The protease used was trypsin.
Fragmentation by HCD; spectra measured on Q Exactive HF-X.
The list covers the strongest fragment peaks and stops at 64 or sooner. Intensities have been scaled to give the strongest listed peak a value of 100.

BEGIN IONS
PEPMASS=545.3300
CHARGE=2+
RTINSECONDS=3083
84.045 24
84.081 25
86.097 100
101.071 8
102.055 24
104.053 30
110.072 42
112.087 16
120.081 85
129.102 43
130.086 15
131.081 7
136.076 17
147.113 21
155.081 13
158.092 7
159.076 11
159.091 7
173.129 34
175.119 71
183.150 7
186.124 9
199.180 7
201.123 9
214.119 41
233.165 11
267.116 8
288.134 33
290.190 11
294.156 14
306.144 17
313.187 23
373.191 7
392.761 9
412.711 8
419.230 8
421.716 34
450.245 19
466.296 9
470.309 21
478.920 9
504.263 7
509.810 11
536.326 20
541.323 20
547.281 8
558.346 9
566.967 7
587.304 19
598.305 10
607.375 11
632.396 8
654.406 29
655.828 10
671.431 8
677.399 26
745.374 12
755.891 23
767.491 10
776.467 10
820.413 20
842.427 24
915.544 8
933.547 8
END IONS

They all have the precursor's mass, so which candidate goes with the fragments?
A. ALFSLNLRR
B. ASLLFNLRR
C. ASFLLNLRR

C.

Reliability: 0.99
Peak annotations:
86.097 immonium L/I
112.087 immonium R-NH3
120.081 immonium F
131.081 a2
158.092 y1-NH3
159.076 b2
175.119 y1
288.134 b3-H2O
306.144 b3
392.761 y6++
419.230 b4
466.296 y7++
509.810 y8++
536.326 precursor-H2O++
541.323 y4-NH3
558.346 y4
654.406 y5-NH3
671.431 y5
767.491 y6-NH3
915.544 b8